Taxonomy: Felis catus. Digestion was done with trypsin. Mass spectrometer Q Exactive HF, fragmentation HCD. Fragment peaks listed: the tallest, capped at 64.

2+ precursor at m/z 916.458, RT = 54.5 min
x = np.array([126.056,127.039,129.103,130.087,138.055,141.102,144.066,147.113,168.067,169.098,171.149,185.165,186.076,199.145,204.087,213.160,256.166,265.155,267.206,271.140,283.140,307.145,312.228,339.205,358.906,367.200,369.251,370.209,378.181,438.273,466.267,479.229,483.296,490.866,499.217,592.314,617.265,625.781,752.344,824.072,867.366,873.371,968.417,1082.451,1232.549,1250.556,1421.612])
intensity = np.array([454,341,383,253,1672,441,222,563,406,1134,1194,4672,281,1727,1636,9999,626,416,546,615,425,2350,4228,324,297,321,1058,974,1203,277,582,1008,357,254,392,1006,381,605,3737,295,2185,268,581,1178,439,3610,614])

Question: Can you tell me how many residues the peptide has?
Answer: Residue count: 17.

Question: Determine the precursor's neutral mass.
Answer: The value is 1830.901 Da, the product of (m/z − 1.00728) and 2.

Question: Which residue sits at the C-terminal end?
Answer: Lysine, written K.

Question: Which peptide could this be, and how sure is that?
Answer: VIVVGNPANTN(+0.98)C(+57.02)LTAC(+57.02)K
Reliability: 0.99
Close rivals: nothing close

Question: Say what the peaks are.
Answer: 147.11 = y1 +K; 307.15 = y2 +C(+57.02); 378.18 = y3 +A; 479.23 = y4 +T; 592.31 = y5 +L; 752.34 = y6 +C(+57.02); 867.37 = y7 +N(+0.98); 968.42 = y8 +T; 1082.45 = y9 +N; 1250.56 = y11 +PA; 625.78 = y11++; 1421.61 = y13 +GN; 213.16 = b2 +VI; 312.23 = b3 +V; 129.10 = y1-H2O; 130.09 = y1-NH3; 1232.55 = y11-H2O; 617.27 = y11-NH3++; 185.17 = a2; 141.10 = int PA-CO; 169.10 = int PA; 171.15 = int VV-CO; 199.15 = int VV; 256.17 = int VVG; 271.14 = int VGN; 283.14 = int NPA; 369.25 = int IVVG; 370.21 = int VVGN; 499.22 = int PANTN(+0.98)

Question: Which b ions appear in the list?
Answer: b2 and b3.

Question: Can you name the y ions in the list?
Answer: y1, y2, y3, y4, y5, y6, y7, y8, y9, y11 and y13.

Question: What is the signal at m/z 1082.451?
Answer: m/z 1082.451 is labelled y9, which refers to the last 9 residues (NTNCLTACK), charge 1+.

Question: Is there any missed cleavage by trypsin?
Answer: None present.